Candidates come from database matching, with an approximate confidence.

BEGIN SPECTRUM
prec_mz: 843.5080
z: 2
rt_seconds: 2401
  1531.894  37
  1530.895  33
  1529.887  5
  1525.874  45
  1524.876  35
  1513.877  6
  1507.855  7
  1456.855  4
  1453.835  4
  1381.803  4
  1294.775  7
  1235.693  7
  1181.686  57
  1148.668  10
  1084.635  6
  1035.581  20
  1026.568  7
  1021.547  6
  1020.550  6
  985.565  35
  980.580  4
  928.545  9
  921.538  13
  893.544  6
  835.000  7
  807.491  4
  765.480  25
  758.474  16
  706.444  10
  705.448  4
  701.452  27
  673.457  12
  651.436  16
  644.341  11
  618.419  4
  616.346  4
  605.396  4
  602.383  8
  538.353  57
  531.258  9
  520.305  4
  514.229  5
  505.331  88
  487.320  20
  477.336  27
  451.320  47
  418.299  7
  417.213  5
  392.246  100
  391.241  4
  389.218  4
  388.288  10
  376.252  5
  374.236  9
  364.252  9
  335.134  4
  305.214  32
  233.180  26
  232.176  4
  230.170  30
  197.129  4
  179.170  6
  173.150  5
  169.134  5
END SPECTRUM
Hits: {"(+304.21)-SLPVGYNISK(+304.21)": 0.99}
Elemental formula: C65[13C]14H130N14[15N]4O21 | Calculated mass: 1685.0009 Da | Precursor mass error: +0.3 ppm | Share of listed intensity explained: 66% | Taxon: Homo sapiens | Measured neutral mass: 1685.001 Da | Stretches of unproven order: none
Ion assignments: PV-CO internal = 169.134 | PV internal = 197.129 | whole tag = 305.214 | GYN internal = 335.134 | a1 = 364.252 | b1 = 392.246 | PVGY internal = 417.213 | y1 = 451.320 | a2 = 477.336 | b2-H2O = 487.320 | b2 = 505.331 | PVGYN internal = 531.258 | y2 = 538.353 | b3 = 602.383 | PVGYNI internal = 644.341 | y3 = 651.436 | a4 = 673.457 | b4 = 701.452 | b5 = 758.474 | y4 = 765.480 | precursor-NH3²⁺ = 835.000 | a6 = 893.544 | b6 = 921.538 | y5 = 928.545 | y6 = 985.565 | b7 = 1035.581 | y7 = 1084.635 | b8 = 1148.668 | y8 = 1181.686 | b9 = 1235.693 | y9 = 1294.775

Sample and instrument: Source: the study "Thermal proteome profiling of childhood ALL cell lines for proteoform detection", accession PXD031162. The sample was sourced from Homo sapiens. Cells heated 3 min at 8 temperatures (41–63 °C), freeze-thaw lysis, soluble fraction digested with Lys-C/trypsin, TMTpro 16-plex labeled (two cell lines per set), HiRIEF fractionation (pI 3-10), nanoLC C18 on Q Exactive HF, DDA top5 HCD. Sample conditions: material: cells; health: childhood B cell precursor acute lymphoblastic leukemia; extract: soluble protein after heat treatment; fraction: 56. The digesting enzyme was trypsin. Acquired on Q Exactive HF with HCD.